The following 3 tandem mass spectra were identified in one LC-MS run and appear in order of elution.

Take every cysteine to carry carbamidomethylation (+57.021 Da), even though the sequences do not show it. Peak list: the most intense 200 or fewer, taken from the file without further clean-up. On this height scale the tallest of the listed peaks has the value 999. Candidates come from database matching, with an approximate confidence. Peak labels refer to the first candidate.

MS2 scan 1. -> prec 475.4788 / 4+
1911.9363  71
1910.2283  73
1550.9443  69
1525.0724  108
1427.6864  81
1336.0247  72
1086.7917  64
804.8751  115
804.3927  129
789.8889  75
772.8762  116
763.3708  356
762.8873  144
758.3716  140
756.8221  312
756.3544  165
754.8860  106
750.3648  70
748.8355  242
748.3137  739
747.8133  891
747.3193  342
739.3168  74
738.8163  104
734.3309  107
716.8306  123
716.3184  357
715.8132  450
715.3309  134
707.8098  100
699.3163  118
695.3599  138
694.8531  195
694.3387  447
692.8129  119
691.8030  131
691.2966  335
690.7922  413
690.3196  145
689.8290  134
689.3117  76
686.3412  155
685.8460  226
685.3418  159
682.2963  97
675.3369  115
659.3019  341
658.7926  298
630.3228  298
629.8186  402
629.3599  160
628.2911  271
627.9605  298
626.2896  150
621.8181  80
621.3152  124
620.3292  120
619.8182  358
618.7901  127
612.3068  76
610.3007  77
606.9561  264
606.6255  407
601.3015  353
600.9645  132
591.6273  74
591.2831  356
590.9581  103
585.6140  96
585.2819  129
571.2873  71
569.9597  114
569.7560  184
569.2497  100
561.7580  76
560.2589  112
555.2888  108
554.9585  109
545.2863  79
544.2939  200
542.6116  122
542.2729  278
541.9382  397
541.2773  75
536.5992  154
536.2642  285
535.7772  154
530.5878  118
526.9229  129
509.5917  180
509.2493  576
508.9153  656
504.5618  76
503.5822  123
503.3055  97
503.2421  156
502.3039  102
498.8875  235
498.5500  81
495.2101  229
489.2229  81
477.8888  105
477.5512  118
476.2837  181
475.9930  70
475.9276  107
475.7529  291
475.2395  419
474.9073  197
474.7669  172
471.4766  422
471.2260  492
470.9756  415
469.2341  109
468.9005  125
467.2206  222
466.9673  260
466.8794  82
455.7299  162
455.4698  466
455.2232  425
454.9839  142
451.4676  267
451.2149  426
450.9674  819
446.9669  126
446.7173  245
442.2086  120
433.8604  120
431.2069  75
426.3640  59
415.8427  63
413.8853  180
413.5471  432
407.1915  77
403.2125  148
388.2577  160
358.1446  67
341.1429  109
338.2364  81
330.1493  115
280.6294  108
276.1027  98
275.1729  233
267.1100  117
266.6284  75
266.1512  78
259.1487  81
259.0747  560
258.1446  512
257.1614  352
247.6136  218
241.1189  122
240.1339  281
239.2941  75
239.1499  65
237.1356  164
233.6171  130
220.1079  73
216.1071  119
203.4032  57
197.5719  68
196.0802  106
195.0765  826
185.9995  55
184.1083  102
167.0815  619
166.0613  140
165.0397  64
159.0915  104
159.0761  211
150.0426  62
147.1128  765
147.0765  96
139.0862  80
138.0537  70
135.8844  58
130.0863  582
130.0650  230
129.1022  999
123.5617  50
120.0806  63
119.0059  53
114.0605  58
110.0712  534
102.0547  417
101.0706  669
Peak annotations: 147.1128 y1 +K, 275.1729 y2 +Q, 388.2577 y3 +L, 502.3039 y4 +N, 544.2939 y8^2+, 601.3015 y9^2+ +N, 629.8186 y10^2+ +G, 694.3387 y11^2+ +E, 508.9153 y12^3+ +H, 541.9382 y13^3+ +V, 590.9581 y14^3+ +M[+15.9949], 276.1027 b2 +QM[+15.9949], 699.3163 b11^2+, 504.5618 b12^3+ +N, 129.1022 y1-18, 130.0863 y1-17, 257.1614 y2-18, 258.1446 y2-17, 535.7772 y8-17^2+, 621.3152 y10-17^2+, 685.3418 y11-18^2+, 259.0747 b2-17, 358.1446 b3-17, 495.2101 b4-17, 247.6136 b4-18^2+, 341.1429 b6-17^2+, 690.7922 b11-17^2+, 747.3193 b12-18^2+, 747.8133 b12-17^2+, 101.0706 a1, 470.9756 p-18^4+, 471.2260 p-17^4+, 102.0547 imm E, 110.0712 imm H, 159.0915 imm W, 259.1487 y2-17 iso1, 471.4766 p-17^4+ iso1, 509.2493 y12^3+ iso1, 542.2729 y13^3+ iso1, 542.6116 y13^3+ iso2, 621.8181 y10-17^2+ iso1, 630.3228 y10^2+ iso1, 685.8460 y11-18^2+ iso1, 686.3412 y11-18^2+ iso2, 691.2966 b11-17^2+ iso1, 691.8030 b11-17^2+ iso2, 748.3137 b12-17^2+ iso1
Assignment: QM[+15.9949]VHEGNQRWDNLQK
Confidence: secure, 99%
Runners-up: nothing close
Modified residues: oxidation on M2

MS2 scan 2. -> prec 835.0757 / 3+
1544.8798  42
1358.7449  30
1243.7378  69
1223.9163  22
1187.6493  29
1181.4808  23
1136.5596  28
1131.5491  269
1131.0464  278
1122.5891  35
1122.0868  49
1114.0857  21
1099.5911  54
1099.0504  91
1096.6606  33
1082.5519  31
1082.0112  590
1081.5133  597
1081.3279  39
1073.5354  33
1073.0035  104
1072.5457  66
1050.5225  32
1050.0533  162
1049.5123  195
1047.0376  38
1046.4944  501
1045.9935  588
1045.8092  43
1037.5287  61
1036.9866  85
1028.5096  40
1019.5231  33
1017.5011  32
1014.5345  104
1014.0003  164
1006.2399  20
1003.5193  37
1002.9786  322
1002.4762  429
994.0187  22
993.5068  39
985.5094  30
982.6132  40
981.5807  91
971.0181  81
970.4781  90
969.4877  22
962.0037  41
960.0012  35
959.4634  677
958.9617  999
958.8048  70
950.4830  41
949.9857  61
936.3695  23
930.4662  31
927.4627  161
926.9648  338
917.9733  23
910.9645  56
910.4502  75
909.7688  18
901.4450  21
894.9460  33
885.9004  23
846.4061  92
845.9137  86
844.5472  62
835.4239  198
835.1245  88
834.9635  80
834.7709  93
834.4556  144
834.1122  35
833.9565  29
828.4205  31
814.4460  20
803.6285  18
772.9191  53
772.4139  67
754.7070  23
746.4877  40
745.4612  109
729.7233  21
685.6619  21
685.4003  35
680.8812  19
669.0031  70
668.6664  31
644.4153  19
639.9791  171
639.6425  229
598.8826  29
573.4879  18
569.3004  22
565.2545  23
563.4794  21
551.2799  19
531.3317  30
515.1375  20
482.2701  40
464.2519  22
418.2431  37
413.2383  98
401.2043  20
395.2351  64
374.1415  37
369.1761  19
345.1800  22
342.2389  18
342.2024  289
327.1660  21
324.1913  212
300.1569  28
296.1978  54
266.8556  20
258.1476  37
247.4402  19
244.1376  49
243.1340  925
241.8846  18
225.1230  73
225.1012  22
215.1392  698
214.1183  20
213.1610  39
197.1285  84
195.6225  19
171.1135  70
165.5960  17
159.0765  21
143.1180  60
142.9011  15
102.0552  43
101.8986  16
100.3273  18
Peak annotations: 418.2431 y3 +RDK, 644.4153 y5 +LL, 745.4612 y6 +T, 981.5807 y8 +HV, 845.9137 y14^2+, 958.9617 y16^2+ +PE, 1002.4762 y17^2+ +S, 1045.9935 y18^2+ +S, 1081.5133 y19^2+ +A, 1131.0464 y20^2+ +V, 243.1340 b2 +EL, 342.2024 b3 +V, 413.2383 b4 +A, 926.9648 y16-64^2+, 970.4781 y17-64^2+, 1014.0003 y18-64^2+, 1036.9866 y18-18^2+, 1049.5123 y19-64^2+, 1073.0035 y19-17^2+, 1099.0504 y20-64^2+, 225.1230 b2-18, 324.1913 b3-18, 102.0552 a1, 215.1392 a2, 143.1180 int. VA-28, 159.0765 int. AS, 171.1135 int. VA, 213.1610 int. LV, 244.1376 b2 iso1, 927.4627 y16-64^2+ iso1, 959.4634 y16^2+ iso1, 1002.9786 y17^2+ iso1, 1046.4944 y18^2+ iso1, 1082.0112 y19^2+ iso1, 1131.5491 y20^2+ iso1
Assignment: ELVASSPEM[+15.9949]GQDFDHVTLLRDK
Confidence: secure, 99%
Runners-up: nothing close
Modified residues: oxidation on M9

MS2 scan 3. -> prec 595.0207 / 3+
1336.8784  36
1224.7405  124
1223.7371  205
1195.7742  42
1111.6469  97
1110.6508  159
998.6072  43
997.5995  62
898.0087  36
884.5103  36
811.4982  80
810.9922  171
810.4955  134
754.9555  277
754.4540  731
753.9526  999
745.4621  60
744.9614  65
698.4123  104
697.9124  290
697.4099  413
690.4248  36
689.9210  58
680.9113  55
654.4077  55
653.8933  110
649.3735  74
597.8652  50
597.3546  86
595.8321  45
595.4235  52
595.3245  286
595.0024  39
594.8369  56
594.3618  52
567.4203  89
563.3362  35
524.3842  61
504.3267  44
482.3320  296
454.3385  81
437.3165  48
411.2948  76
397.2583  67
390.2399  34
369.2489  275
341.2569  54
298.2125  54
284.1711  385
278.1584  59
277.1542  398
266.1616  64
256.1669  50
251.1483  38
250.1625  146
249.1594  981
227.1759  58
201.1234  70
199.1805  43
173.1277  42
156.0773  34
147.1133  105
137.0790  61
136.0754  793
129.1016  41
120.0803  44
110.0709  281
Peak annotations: 147.1133 y1 +K, 284.1711 y2 +H, 397.2583 y3 +I, 504.3267 y8^2+, 597.3546 y10^2+ +AD, 653.8933 y11^2+ +L, 697.4099 y12^2+ +S, 753.9526 y13^2+ +I, 810.4955 y14^2+ +I, 277.1542 b2 +YI, 390.2399 b3 +I, 129.1016 y1-18, 266.1616 y2-18, 249.1594 a2, 173.1277 int. IS-28, 199.1805 int. II-28, 201.1234 int. IS, 227.1759 int. II, 251.1483 int. IH, 110.0709 imm H, 136.0754 imm Y, 137.0790 imm Y iso1, 250.1625 a2 iso1, 278.1584 b2 iso1, 697.9124 y12^2+ iso1, 698.4123 y12^2+ iso2, 754.4540 y13^2+ iso1, 754.9555 y13^2+ iso2, 810.9922 y14^2+ iso1, 811.4982 y14^2+ iso2
Assignment: YIISLADRDLLLIHK
Confidence: secure, 99%
Runners-up: nothing close
Modified residues: none

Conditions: Derived from Homo sapiens. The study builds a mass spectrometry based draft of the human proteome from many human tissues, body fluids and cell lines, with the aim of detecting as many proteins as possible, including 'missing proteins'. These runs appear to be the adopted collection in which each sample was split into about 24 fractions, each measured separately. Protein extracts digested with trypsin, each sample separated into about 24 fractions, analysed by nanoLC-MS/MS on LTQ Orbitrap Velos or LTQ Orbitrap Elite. The proteins had been digested by trypsin. MS/MS fragmentation: HCD.